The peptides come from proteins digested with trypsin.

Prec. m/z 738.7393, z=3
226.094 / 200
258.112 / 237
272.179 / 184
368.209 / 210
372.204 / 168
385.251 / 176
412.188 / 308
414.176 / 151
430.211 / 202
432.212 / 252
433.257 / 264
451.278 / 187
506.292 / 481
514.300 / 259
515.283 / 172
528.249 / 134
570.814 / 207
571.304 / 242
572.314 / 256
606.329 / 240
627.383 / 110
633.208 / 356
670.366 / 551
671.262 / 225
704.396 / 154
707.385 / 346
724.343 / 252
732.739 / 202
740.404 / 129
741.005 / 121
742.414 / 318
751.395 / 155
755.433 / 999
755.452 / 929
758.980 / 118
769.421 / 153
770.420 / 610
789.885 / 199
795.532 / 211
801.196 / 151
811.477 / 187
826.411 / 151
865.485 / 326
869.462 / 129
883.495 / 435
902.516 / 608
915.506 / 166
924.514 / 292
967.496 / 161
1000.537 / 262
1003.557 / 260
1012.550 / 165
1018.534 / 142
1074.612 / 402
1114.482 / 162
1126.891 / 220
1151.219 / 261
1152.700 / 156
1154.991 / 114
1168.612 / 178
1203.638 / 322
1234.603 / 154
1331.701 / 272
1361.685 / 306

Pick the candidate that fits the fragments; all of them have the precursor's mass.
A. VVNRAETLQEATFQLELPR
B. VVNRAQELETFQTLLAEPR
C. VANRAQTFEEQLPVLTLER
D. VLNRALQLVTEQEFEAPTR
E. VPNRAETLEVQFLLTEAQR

Answer: A

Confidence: confident, 99%
Assignments: y(3) +LPR 385.251, y(4) +E 514.300, y(5) +L 627.383, y(6) +Q 755.433, y(7) +F 902.516, y(8) +T 1003.557, y(9) +A 1074.612, y(10) +E 1203.638, y(11) +Q 1331.701, b(7) 770.420, b(8) +L 883.495, b(9)^2+ +Q 506.292, b(10)^2+ +E 570.814, b(11)^2+ +A 606.329, b(4)-H2O 451.278, b(8)-H2O 865.485, p-H2O^3+ 732.739